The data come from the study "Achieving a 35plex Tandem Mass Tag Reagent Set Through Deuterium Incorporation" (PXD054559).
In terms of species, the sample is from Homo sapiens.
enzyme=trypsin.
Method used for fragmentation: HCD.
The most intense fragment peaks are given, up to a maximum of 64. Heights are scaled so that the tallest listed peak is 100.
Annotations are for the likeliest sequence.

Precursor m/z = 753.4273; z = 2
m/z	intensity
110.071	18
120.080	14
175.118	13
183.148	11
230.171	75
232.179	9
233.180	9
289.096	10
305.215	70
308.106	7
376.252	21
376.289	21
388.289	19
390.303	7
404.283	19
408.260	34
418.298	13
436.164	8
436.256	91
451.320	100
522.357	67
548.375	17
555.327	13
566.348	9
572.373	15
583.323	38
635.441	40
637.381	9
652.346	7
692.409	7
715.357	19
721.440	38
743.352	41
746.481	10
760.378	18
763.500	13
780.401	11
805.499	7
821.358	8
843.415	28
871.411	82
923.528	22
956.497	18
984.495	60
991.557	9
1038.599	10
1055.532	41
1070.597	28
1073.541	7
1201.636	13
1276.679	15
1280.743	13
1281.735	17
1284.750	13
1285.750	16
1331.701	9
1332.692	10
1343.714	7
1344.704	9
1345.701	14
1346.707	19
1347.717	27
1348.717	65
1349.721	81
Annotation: 451.320 = y1 | 522.357 = y2 | 635.441 = y3 | 763.500 = y4 | 923.528 = y5 | 1070.597 = y6 | 436.256 = b1 | 583.323 = b2 | 743.352 = b3 | 871.411 = b4 | 984.495 = b5 | 1055.532 = b6 | 408.260 = a1 | 555.327 = a2 | 715.357 = a3 | 843.415 = a4 | 956.497 = a5 | 289.096 = C(cam)Q internal | 308.106 = FC(cam) internal | 436.164 = FC(cam)Q internal | 120.080 = F immonium | 305.215 = intact tag
Plausible peptides:
* (tmtpro)-MFC(cam)QLAK(tmtpro) 99%
Formula: C55[13C]14H114N12[15N]4O16S2
Bond coverage: 6 of 6
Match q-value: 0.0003
Source protein: Cellular tumor antigen p53 (TP53, P04637)
Location: 133-139
Species: Homo sapiens
Precursor neutral mass: 1504.840 Da
Residues whose order the peaks leave open: none